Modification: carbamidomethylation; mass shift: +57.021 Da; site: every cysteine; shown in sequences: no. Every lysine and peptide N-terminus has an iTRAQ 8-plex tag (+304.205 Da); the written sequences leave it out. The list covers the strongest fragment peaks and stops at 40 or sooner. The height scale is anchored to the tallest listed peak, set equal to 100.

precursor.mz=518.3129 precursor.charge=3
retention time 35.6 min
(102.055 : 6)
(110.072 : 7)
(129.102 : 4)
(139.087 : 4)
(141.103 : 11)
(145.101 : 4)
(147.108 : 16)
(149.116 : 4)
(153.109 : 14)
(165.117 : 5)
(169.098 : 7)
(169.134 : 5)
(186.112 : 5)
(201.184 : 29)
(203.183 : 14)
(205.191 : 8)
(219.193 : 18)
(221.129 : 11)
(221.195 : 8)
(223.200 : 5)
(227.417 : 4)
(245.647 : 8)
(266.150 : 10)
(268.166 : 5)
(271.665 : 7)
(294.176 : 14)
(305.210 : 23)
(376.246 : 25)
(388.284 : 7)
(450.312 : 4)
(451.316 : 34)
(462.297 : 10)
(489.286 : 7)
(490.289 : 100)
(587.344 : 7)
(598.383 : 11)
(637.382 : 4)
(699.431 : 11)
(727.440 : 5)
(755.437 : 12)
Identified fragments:
- 490.289: b2
- 451.316: y1
- 376.246: b1
- 305.210: cleaved tag
- 755.437: b5
- 598.383: y2
- 699.431: y3
- 141.103: int PA-CO
- 266.150: int PPA
- 462.297: a2
- 169.098: int PA
- 587.344: b3
- 727.440: a5
- 268.166: int PAV
Call: ANPPAVTFK [99%]
Monoisotopic mass: 1551.9234 Da
Share of listed intensity explained: 55%
Bonds covered: 7 of 8
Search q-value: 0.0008
Residues whose order the peaks leave open: P4-A5

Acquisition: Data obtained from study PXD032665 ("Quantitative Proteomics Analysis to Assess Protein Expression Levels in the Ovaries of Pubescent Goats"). Species sampled: Capra hircus. Recorded for this sample: strain: Anhui white goat; material: ovary; itraq mix: prepubertal and pubertal ovaries. enzyme=trypsin. Mass spectrometer: Q Exactive HF.